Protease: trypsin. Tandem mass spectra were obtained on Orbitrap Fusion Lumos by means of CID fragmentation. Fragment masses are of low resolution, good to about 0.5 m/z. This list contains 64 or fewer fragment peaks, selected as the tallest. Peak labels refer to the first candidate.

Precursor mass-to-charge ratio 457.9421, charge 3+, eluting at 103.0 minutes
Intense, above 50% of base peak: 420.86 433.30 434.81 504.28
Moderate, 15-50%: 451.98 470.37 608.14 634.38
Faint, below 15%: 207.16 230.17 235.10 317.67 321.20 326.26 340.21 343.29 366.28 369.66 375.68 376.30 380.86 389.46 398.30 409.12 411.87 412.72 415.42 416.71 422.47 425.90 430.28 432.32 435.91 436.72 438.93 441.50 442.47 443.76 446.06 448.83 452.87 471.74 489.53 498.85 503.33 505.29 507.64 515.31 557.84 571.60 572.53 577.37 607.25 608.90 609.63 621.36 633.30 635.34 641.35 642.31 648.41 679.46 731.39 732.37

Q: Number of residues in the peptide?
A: It has 9 residues.

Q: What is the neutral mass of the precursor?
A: Using (m/z − 1.00728) × 3, the mass is 1370.804 Da.

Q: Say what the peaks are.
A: {"376.30": "y1+", "433.30": "y2+", "504.28": "y3+", "641.35": "y4+", "321.20": "y4++", "398.30": "y6++", "471.74": "y7++", "515.31": "y8++", "430.28": "b2+", "577.37": "b3+", "634.38": "b4+", "731.39": "b5+", "366.28": "b5++", "434.81": "b6++", "470.37": "b7++", "498.85": "b8++", "425.90": "b6-H2O++", "451.98": "prec-H2O+++", "505.29": "y3+ isotope", "635.34": "b4+ isotope", "642.31": "y4+ isotope", "732.37": "b5+ isotope"}

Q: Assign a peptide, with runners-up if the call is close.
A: (+229.16)-ISFGPHAGK(+229.16), high

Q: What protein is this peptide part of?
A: Large ribosomal subunit protein eL14 (Rpl14, Q63507), residues 15 to 23 (not unique: other genes encoding it, 2).

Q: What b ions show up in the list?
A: b2, b3, b4, b5, b6, b7 and b8.

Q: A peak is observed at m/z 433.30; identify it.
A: The peak at m/z 433.30 comes from y2+, that is, the last 2 residues (GK), charge 1+.